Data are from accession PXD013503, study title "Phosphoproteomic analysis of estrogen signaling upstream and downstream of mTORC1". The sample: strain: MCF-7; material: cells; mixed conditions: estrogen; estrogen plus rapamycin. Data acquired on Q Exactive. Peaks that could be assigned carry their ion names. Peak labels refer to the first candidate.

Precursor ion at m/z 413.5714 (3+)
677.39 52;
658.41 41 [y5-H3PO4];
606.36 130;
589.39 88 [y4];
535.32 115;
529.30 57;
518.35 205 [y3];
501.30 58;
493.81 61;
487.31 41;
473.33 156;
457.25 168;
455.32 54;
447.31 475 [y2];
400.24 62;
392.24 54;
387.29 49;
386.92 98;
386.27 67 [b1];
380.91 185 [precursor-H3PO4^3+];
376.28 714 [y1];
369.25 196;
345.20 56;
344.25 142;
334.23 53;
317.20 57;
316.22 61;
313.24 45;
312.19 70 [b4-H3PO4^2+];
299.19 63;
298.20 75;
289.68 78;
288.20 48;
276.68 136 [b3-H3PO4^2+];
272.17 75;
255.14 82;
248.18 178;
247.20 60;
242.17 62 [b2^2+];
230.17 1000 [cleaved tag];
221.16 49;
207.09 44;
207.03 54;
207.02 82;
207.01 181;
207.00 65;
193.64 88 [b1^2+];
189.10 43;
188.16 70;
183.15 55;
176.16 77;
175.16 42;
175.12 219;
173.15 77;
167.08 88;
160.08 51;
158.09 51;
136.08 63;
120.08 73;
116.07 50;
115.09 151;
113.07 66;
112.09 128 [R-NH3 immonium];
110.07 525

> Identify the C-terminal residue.
That is lysine (K).

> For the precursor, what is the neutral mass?
That works out to 1237.692 Da: (m/z − 1.00728) × 3.

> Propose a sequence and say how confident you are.
1. [TMT6plex]-RPS[Phospho]AAAK[TMT6plex] (confidence 99%)

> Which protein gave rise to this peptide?
Integrator complex subunit 1 (INTS1, Q8N201), residues 11 to 17.

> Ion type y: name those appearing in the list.
y1, y2, y3 and y4.